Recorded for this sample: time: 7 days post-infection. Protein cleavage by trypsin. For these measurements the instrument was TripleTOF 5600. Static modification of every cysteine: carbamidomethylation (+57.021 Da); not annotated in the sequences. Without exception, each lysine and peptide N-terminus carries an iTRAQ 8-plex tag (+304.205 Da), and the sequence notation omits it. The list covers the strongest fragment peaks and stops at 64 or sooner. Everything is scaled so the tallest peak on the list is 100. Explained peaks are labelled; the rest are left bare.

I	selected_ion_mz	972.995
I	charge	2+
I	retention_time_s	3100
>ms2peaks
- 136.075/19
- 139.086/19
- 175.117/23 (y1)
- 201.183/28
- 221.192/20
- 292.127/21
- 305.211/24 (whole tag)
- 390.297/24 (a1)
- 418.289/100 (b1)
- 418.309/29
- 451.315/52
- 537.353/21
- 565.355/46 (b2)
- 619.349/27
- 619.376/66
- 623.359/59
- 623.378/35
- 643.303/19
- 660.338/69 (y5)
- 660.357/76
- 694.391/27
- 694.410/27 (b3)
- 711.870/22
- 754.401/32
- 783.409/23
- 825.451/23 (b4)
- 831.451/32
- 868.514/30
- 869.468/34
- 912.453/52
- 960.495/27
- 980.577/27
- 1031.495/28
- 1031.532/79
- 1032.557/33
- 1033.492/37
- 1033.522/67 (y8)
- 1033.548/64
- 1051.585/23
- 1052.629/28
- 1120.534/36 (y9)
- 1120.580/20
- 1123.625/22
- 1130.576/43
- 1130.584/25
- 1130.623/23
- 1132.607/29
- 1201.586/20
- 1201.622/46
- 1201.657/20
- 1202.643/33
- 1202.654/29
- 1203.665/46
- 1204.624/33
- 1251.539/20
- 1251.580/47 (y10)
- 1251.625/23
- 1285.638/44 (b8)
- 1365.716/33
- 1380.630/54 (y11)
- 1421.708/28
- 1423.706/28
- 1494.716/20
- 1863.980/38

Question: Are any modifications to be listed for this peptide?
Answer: No, none to report.

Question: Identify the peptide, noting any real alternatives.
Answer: LFEMSPFEPWTTR, secure
Probable second peptide in the scan: SINPDEAVAYGAAVQAAILMGDK (3+), giving y1 451.32, y4 754.40, b5 831.45, b6 960.50, y6 980.58, b7 1031.53, b11 1421.71